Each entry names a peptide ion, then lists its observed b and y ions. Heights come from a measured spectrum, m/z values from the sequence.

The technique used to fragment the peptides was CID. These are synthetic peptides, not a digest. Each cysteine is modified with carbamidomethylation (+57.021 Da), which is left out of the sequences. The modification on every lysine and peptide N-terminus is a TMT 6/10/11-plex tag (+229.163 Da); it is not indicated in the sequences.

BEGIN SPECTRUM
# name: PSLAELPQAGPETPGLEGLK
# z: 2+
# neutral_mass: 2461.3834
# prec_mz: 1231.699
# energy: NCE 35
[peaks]
376.276 <4> y1, 414.255 <7> b2, 489.360 <1> y2
527.339 <15> b3, 546.381 <15> y3, 598.376 <23> b4
675.424 <6> y4, 699.396 <12> y12^2, 727.419 <88> b5
788.508 <3> y5, 840.503 <97> b6, 845.529 <5> y6
868.493 <1> y15^2, 937.556 <3> b7, 942.582 <57> y7
1043.630 <19> y8, 1065.614 <16> b8, 1136.651 <27> b9
1172.672 <2> y9, 1193.673 <14> b10, 1269.725 <22> y10
1326.747 <40> y11, 1397.784 <17> y12, 1419.768 <10> b12
1520.816 <15> b13, 1525.842 <2> y13, 1622.895 <100> y14
1674.890 <1> b15, 1735.979 <13> y15, 1787.974 <2> b16
1865.022 <4> y16, 1917.017 <5> b17, 1936.059 <4> y17
END SPECTRUM

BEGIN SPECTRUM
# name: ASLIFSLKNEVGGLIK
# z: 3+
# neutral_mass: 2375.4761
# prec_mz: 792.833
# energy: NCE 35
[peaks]
301.207 <9> b1, 376.276 <35> y1, 388.239 <14> b2
489.360 <20> y2, 501.323 <29> b3, 602.444 <7> y3
614.407 <33> b4, 659.929 <71> b8^2, 708.453 <28> y9^2
716.487 <95> y5, 761.476 <20> b5, 764.995 <7> y10^2
781.471 <21> b10^2, 808.511 <21> y11^2, 815.555 <40> y6
831.006 <100> b11^2, 848.508 <12> b6, 859.516 <14> b12^2
882.045 <33> y12^2, 888.027 <14> b13^2, 938.587 <20> y13^2
944.598 <40> y7, 961.592 <6> b7, 995.129 <19> y14^2
1001.111 <20> b15^2, 1038.645 <23> y15^2, 1058.641 <22> y8
1318.850 <2> b8, 1415.899 <3> y9, 1432.893 <2> b9
1561.935 <2> b10, 1616.015 <3> y11, 1661.004 <2> b11
1718.025 <1> b12
END SPECTRUM

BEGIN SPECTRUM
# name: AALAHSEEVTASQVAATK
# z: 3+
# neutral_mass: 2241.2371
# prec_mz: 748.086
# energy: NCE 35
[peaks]
376.276 <18> y1, 455.253 <2> b7^2, 477.323 <24> y2
502.801 <1> y8^2, 519.775 <5> b8^2, 548.361 <23> y3
569.309 <16> b9^2, 619.398 <48> y4, 655.351 <13> b11^2
693.424 <3> b5, 698.867 <9> b12^2, 718.466 <17> y5
731.901 <7> y12^2, 762.896 <28> b13^2, 812.431 <100> b14^2
846.525 <3> y6, 847.949 <36> b15^2, 879.465 <1> y15^2
883.468 <46> b16^2, 933.557 <37> y7, 936.007 <1> y16^2
1004.594 <2> y8, 1038.542 <1> b8, 1105.641 <2> y9
1137.610 <3> b9
END SPECTRUM

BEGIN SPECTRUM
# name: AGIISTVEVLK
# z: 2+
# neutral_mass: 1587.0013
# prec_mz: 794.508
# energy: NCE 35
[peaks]
301.207 <15> b1, 358.229 <32> b2, 376.276 <56> y1
471.313 <76> b3, 489.360 <49> y2, 584.397 <62> b4
588.428 <39> y3, 615.897 <1> y9^2, 644.408 <1> y10^2
671.429 <32> b5, 717.471 <60> y4, 772.477 <47> b6
816.539 <29> y5, 871.545 <28> b7, 917.587 <35> y6
1000.588 <60> b8, 1004.619 <100> y7, 1099.656 <56> b9
1117.703 <84> y8, 1212.740 <42> b10, 1230.787 <14> y9
1287.808 <30> y10
END SPECTRUM

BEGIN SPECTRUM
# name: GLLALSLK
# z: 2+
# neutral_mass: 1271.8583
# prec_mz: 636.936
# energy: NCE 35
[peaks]
287.192 <21> b1, 345.242 <2> y4^2, 376.276 <100> y1
400.276 <56> b2, 489.360 <40> y2, 513.360 <80> b3
576.392 <96> y3, 584.397 <90> b4, 689.476 <71> y4
697.481 <61> b5, 760.513 <87> y5, 784.513 <33> b6
873.597 <56> y6, 897.597 <21> b7, 986.681 <12> y7
END SPECTRUM

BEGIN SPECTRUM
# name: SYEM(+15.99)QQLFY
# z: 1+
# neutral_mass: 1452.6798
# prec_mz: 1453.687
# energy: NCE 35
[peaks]
480.266 <3> b2, 609.308 <19> b3, 756.344 <6> b4
884.402 <12> b5, 1012.461 <45> b6, 1125.545 <80> b7
1137.492 <1> y8, 1272.613 <100> b8
END SPECTRUM

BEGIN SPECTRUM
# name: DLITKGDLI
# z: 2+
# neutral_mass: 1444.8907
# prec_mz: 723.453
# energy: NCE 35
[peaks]
345.197 <8> b1, 458.281 <6> b2, 515.339 <8> b5^2
543.850 <4> b6^2, 571.365 <7> b3, 601.363 <100> b7^2
657.905 <21> b8^2, 672.413 <3> b4, 774.492 <3> y5
875.540 <10> y6, 988.624 <5> y7, 1101.708 <7> y8
END SPECTRUM

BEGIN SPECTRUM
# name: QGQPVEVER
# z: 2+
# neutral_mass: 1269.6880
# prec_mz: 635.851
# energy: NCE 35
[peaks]
304.162 <3> y2, 358.229 <28> b1, 403.230 <39> y3
415.250 <17> b2, 428.730 <2> y7^2, 532.273 <7> y4
543.309 <100> b3, 640.362 <3> b4, 728.394 <60> y6
739.430 <28> b5, 856.452 <7> y7, 868.473 <74> b6
913.474 <61> y8, 967.541 <20> b7, 1096.584 <44> b8
END SPECTRUM

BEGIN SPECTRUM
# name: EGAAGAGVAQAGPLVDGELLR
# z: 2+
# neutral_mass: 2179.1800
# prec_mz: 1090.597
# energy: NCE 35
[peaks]
359.213 <5> b1, 401.287 <9> y3, 416.234 <8> b2
487.271 <18> b3, 530.330 <4> y4, 558.308 <13> b4
570.325 <3> y11^2, 587.351 <100> y5, 615.330 <15> b5
686.367 <16> b6, 702.378 <12> y6, 743.389 <26> b7
801.446 <7> y7, 842.457 <34> b8, 913.494 <23> b9
914.531 <7> y8, 1011.583 <17> y9, 1041.553 <30> b10
1068.605 <39> y10, 1112.590 <23> b11, 1139.642 <21> y11
1169.611 <15> b12, 1267.700 <10> y12, 1338.738 <37> y13
1379.748 <7> b14, 1437.806 <4> y14, 1478.816 <10> b15
1494.828 <20> y15, 1565.865 <7> y16, 1593.843 <77> b16
1622.886 <19> y17, 1693.923 <11> y18, 1764.960 <3> y19
1779.907 <4> b18, 1821.982 <10> y20, 1892.992 <1> b19
END SPECTRUM

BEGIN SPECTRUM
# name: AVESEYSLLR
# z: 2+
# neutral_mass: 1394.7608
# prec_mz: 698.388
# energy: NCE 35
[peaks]
288.203 <4> y2, 301.207 <41> b1, 400.276 <37> b2
401.287 <8> y3, 488.319 <7> y4, 529.318 <61> b3
616.350 <16> b4, 651.382 <94> y5, 745.393 <100> b5
780.425 <9> y6, 867.457 <65> y7, 908.456 <28> b6
995.488 <44> b7, 996.500 <65> y8, 1095.568 <67> y9
1108.572 <43> b8, 1221.656 <47> b9
END SPECTRUM

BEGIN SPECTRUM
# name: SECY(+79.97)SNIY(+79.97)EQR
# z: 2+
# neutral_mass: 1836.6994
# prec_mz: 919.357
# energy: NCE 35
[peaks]
303.178 <47> y2, 317.202 <15> b1, 432.220 <26> y3
446.245 <50> b2, 606.275 <23> b3, 616.723 <8> y8^2
675.250 <90> y4, 761.259 <3> y10^2, 788.334 <38> y5
849.305 <64> b4, 902.377 <100> y6, 936.337 <15> b5
989.409 <48> y7, 1050.380 <47> b6, 1163.464 <92> b7
1232.438 <18> y8, 1392.469 <15> y9, 1406.494 <37> b8
1521.512 <2> y10, 1535.536 <47> b9, 1663.595 <27> b10
END SPECTRUM